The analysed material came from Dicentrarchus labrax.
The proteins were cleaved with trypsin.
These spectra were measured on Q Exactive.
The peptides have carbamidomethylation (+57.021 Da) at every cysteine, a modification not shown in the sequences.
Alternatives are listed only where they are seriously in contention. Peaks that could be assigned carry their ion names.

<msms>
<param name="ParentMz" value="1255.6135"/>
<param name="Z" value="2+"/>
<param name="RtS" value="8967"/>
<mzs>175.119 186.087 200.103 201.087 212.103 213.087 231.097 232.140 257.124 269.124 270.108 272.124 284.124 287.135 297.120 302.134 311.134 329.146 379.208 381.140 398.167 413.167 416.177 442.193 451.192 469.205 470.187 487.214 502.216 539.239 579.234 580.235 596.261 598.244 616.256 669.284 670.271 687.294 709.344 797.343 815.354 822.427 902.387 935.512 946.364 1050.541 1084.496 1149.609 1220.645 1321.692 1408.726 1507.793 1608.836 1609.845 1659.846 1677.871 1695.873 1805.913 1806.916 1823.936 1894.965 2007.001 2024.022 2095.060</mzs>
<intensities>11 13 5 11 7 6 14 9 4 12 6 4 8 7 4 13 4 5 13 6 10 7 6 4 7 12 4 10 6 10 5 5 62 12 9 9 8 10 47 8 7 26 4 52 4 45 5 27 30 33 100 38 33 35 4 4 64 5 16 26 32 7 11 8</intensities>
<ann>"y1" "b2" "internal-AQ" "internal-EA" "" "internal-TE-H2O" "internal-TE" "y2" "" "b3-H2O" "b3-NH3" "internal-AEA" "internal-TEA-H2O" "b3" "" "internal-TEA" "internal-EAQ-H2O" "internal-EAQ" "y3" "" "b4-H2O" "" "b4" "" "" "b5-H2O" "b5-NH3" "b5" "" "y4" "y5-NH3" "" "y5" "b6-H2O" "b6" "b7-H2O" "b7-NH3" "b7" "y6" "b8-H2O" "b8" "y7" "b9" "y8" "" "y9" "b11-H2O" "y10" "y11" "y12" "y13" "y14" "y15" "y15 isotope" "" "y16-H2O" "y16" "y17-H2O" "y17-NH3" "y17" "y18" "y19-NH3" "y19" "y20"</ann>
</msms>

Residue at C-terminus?
Arginine, R.

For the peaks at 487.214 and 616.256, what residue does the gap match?
The gap comes to 129.042. The residue that fits is glutamate (E), residue mass 129.043.

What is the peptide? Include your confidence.
GQTEAEAQSTVSTAVDLLLGCFGR
Probability correct: 0.99

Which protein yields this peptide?
Arginase (arg1, A0A8C4DTM0), residues 304 to 327.

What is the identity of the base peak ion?
m/z 1408.726 is due to y13, that is, the last 13 residues (STAVDLLLGCFGR), charge 1+.

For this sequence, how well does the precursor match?
Using the theoretical m/z of 1255.6132, one obtains an error of +0.2 ppm.